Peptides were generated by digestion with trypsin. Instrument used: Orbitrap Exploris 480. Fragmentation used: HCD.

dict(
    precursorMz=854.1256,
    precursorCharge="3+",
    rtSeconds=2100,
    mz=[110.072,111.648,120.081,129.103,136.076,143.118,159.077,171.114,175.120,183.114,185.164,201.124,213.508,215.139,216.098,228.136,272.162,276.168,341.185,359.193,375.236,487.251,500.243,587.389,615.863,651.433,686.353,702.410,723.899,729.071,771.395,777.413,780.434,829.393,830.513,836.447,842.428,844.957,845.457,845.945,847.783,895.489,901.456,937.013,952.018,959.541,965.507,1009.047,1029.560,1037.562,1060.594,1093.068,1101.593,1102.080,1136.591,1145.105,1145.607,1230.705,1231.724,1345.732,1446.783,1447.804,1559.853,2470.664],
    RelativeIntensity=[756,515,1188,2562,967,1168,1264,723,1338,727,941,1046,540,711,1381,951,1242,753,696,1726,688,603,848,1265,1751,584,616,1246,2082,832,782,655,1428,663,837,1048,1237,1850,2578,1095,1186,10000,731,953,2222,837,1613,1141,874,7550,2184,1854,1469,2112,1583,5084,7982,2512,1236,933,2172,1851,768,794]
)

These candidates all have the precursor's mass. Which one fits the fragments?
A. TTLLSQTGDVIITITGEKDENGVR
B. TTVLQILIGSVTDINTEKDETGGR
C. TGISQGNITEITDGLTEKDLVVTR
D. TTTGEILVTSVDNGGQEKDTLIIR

C, peptide TGISQGNITEITDGLTEKDLVVTR. The b and y ion matches total 1 for A, 2 for B, 27 for C and 1 for D.

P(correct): 0.99
Peak labels: 175.120 y(1) | 276.168 y(2) | 375.236 y(3) | 587.389 y(5) | 702.410 y(6) | 830.513 y(7) | 959.541 y(8) | 1060.594 y(9) | 1230.705 y(11) | 615.863 y(11)^2 | 1345.732 y(12) | 1446.783 y(13) | 723.899 y(13)^2 | 1559.853 y(14) | 780.434 y(14)^2 | 844.957 y(15)^2 | 895.489 y(16)^2 | 952.018 y(17)^2 | 1009.047 y(18)^2 | 1037.562 y(19)^2 | 1101.593 y(20)^2 | 1145.105 y(21)^2 | 159.077 b(2) | 272.162 b(3) | 359.193 b(4) | 487.251 b(5) | 771.395 b(8) | 836.447 y(15)-17^2 | 1093.068 y(20)-17^2 | 1136.591 y(21)-17^2 | 341.185 b(4)-18 | 143.118 internal GI-28 | 171.114 internal GI | 183.114 internal IS-18 | 201.124 internal IS | 215.139 internal IT | 216.098 internal SQ | 228.136 internal NI | 845.457 y(15)^2 13C | 1145.607 y(21)^2 13C